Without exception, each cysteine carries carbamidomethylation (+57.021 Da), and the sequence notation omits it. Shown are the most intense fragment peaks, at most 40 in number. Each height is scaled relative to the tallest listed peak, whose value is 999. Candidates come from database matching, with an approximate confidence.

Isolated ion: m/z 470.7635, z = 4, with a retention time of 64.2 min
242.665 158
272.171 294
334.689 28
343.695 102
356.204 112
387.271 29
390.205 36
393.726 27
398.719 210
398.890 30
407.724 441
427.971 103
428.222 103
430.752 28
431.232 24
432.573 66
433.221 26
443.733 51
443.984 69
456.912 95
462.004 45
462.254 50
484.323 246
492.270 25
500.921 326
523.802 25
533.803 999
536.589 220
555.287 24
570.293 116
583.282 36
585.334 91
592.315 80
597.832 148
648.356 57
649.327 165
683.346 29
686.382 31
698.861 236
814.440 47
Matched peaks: 387.271 is y3 | 484.323 is y4 | 242.665 is y4(2+) | 533.803 is y9(2+) | 356.204 is y9(3+) | 597.832 is y10(2+) | 398.890 is y10(3+) | 648.356 is y11(2+) | 432.573 is y11(3+) | 585.334 is b5 | 686.382 is b6 | 343.695 is b6(2+) | 814.440 is b7 | 407.724 is b7(2+) | 649.327 is b11(2+) | 433.221 is b11(3+) | 698.861 is b12(2+) | 334.689 is b6-H2O(2+) | 398.719 is b7-H2O(2+) | 583.282 is internal PDRDV
Call: VRSEITQPDRDVPLVR [high]
Elemental formula: C80H138N26O26
Precursor mass error: -1.4 ppm
Cleavages seen: 6 of 15
From protein: Tau-tubulin kinase 2 (Ttbk2, Q3UVR3)
Position in protein: 426-441
Precursor neutral mass: 1879.025 Da

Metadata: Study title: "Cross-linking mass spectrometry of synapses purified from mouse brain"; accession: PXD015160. In terms of species, the sample is from Mus musculus. Sample conditions: material: hippocampal synaptosomes; treatment: DSSO cross-linking. Proteins were proteolysed with trypsin. These are CID spectra acquired on LTQ Orbitrap.